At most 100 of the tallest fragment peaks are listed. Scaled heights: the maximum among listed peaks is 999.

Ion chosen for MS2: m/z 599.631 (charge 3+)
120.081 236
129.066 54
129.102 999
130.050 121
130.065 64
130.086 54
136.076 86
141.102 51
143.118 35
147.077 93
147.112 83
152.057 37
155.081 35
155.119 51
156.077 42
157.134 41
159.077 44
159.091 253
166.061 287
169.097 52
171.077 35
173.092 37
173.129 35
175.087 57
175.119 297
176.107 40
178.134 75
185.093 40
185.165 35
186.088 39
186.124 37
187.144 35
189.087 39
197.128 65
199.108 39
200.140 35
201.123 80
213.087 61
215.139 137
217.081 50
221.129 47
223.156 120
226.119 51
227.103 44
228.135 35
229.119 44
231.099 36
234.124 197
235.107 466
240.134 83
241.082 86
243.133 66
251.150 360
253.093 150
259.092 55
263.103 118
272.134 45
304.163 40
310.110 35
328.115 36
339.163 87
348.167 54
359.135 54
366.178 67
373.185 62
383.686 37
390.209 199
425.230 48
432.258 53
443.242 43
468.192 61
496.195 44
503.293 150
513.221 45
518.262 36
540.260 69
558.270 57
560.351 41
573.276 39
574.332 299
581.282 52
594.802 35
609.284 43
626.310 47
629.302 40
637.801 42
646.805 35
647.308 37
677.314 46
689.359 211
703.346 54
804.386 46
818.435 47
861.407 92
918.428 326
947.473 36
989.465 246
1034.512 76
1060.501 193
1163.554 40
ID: IHDGWKAAGGDDAITNR
ID confidence: 0.90
Modified residues: none | Formula: C76H117N25O26 | Calculated monoisotopic mass: 1795.8602 Da | Matched intensity: 35% | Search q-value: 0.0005 | From protein: asparagine--tRNA ligase (AA0117_g4834, A0A177DCI2) | Protein positions: 229-245 | Neutral mass: 1795.871 Da | Order not fixed by the main ion series: I1-H2, G4-W5, T15-N16
Interpreted peaks: 159.091 W immonium, 175.119 y1, 186.088 AGG internal, 223.156 a2, 251.150 b2, 272.134 y2-NH3, 348.167 b3-H2O, 359.135 DGW internal, 366.178 b3, 373.185 y3-NH3, 390.209 y3, 443.242 GWKA internal, 496.195 HDGW internal, 503.293 y4, 574.332 y5, 581.282 a5, 594.802 y12 2+, 609.284 b5, 689.359 y6, 804.386 y7, 861.407 y8, 918.428 y9, 989.465 y10, 1060.501 y11
Further peaks fit a co-eluting peptide: DFELEESEEEKKER/3 at m/z 599.61, with 263.103 b2, 304.163 y2, 432.258 y3, 560.351 y4, 818.435 y6, 947.473 y7, 1034.512 y8, 1163.554 y9

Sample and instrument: The study profiles surface-exposed and secreted proteins of allergenic fungal conidia by trypsin shaving, comparing the Aspergillus fumigatus surface proteome across growth temperatures and germination stages, and extends the comparison to Alternaria alternata, Penicillium rubens and Cladosporium herbarum. Recorded for this sample: organism: Alternaria alternata; material: resting conidia. The digestion used trypsin. Instrument = Q Exactive.